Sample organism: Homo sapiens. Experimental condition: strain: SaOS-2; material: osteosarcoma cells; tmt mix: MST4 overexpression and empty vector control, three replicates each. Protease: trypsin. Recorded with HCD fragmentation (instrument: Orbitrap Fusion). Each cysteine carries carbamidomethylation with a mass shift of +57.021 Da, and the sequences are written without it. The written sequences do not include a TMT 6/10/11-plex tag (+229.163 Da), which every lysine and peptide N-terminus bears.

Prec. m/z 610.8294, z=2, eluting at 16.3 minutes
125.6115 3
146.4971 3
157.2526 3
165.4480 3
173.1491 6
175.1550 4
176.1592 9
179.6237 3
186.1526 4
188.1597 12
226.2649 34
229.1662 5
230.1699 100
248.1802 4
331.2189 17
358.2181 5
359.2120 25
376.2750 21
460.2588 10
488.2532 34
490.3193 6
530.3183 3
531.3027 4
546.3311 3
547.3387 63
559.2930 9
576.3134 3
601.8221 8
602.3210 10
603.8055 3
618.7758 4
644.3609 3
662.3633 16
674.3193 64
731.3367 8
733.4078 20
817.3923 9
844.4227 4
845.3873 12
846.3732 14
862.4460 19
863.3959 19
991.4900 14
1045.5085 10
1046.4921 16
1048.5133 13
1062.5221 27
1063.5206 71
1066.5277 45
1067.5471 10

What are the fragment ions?
- 230.1699: tag ion
- 674.3193: b4
- 547.3387: y3
- 488.2532: b2
- 359.2120: b1
- 376.2750: y1
- 733.4078: y5
- 862.4460: y6
- 331.2189: a1
- 662.3633: y4
- 845.3873: b6
- 602.3210: p-NH3^2
- 460.2588: a2
- 817.3923: a6
- 559.2930: b3
- 731.3367: b5
- 601.8221: p-H2O^2
- 490.3193: y2
- 531.3027: a3
- 844.4227: y6-H2O
- 644.3609: y4-H2O
- 530.3183: y3-NH3

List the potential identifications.
EEADGNK
ID confidence: 99%